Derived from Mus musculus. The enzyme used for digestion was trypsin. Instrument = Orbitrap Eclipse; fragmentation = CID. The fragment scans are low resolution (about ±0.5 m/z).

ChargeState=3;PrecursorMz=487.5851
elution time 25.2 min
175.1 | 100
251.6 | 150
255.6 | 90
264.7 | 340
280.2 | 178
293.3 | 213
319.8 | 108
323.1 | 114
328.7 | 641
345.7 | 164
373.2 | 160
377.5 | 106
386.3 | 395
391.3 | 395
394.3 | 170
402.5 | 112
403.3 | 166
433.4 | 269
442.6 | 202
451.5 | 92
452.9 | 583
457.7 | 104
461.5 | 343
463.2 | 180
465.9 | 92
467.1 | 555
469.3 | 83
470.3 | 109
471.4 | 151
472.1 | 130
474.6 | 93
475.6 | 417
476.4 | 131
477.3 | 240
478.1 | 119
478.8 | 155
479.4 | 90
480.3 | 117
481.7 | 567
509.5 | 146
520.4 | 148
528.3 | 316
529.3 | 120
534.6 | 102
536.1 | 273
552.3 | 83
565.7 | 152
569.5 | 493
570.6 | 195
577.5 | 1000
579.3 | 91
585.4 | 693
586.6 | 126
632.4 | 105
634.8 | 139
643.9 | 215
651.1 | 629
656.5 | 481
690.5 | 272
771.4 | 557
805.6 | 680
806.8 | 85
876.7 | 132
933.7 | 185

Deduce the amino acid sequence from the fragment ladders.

The 3+ precursor ion, m/z 487.5851, has neutral mass 1459.733 Da.

y ions read from the C-terminal end; the starting point is water plus a proton (19.018):
y? 391.3: +372.3 = a mass that would fit W + W
y? 528.3: +137.0 = H
y? 585.4: +57.1 = G
y? 656.5: +71.1 = A
y? 771.4: +114.9 = D
Mass difference, last y ion to MH+: 689.3 = unidentified residues

b series read N-terminus first; origin at a proton (1.007):
b1 433.4: +432.4 = Q with the terminal +304.21
b2 520.4: +87.0 = S
b3 577.5: +57.1 = G
b4 690.5: +113.0 = L/I
b5 805.6: +115.1 = D
b6 876.7: +71.1 = A
b7 933.7: +57.0 = G

So far the sequence reads (+304.21)-QSGLDAGH[372.3], with masses in place of the unread parts. Any L could be I.

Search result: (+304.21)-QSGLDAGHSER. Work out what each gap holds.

SER weighs 372.176, for the gap of 372.3.
Peptide mass: 1459.734 Da (calculated).

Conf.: secure
Peaks accounted for:
- 293.3: y5^2
- 328.7: y6^2
- 386.3: y7^2
- 391.3: y3
- 394.3: b5-H2O^2
- 403.3: b5^2
- 433.4: b1
- 467.1: b7^2
- 471.4: y9^2
- 481.7: precursor-H2O^3
- 520.4: b2
- 528.3: y4
- 529.3: y4+i
- 536.1: b8^2
- 577.5: b3
- 579.3: b9^2
- 585.4: y5
- 643.9: b10^2
- 656.5: y6
- 690.5: b4
- 771.4: y7
- 805.6: b5
- 806.8: b5+i
- 876.7: b6
- 933.7: b7